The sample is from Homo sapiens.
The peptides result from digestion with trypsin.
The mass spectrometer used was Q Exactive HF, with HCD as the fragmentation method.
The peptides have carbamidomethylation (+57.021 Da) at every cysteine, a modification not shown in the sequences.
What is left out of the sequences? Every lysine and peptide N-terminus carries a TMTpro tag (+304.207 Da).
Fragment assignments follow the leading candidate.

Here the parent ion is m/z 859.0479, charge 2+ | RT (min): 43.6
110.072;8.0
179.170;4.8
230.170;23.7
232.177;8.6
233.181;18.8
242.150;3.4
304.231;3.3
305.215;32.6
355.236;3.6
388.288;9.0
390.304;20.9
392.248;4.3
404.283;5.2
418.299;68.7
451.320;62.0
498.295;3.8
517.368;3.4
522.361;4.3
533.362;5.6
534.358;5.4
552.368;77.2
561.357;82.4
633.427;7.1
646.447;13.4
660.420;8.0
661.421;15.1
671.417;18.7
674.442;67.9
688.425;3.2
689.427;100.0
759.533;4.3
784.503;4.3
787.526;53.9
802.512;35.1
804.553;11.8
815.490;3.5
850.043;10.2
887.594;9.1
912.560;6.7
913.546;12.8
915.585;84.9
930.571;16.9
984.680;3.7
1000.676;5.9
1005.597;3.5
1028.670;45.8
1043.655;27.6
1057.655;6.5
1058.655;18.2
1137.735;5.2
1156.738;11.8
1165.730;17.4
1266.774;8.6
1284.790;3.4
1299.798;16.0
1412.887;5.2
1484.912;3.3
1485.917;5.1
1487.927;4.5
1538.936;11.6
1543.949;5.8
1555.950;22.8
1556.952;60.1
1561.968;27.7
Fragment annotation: 451.320 [y1 +K], 552.368 [y2 +T], 689.427 [y3 +H], 802.512 [y4 +I], 930.571 [y5 +Q], 1043.655 [y6 +L], 1156.738 [y7 +I], 1299.798 [y8 +E(me)], 418.299 [b1 +L], 561.357 [b2 +E(me)], 674.442 [b3 +I], 787.526 [b4 +L], 915.585 [b5 +Q], 1028.670 [b6 +I], 1165.730 [b7 +H], 1266.774 [b8 +T], 534.358 [y2-H2O], 671.417 [y3-H2O], 784.503 [y4-H2O], 912.560 [y5-H2O], 913.546 [y5-NH3], 390.304 [a1], 533.362 [a2], 646.447 [a3], 759.533 [a4], 887.594 [a5], 1000.676 [a6], 1137.735 [a7], 850.043 [parent-H2O++], 242.150 [int LQ], 355.236 [int ILQ], 498.295 [int E(me)ILQ], 110.072 [H immonium], 305.215 [tag ion]
Putative peptide: LE(me)ILQIHTK
Assignment confidence: 90%
Could also be: nothing close
PTMs: methylation on E2 | Calculated monoisotopic mass: 1716.0795 Da | Precursor mass error: +1.0 ppm | Share of listed intensity explained: 75% | Bond coverage: 8 of 8 | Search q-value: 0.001 | Protein: Transitional endoplasmic reticulum ATPase (VCP, P55072) | Residues: 378-386 | Species: Homo sapiens | Neutral mass: 1716.081 Da | Order not shown by the fragments: none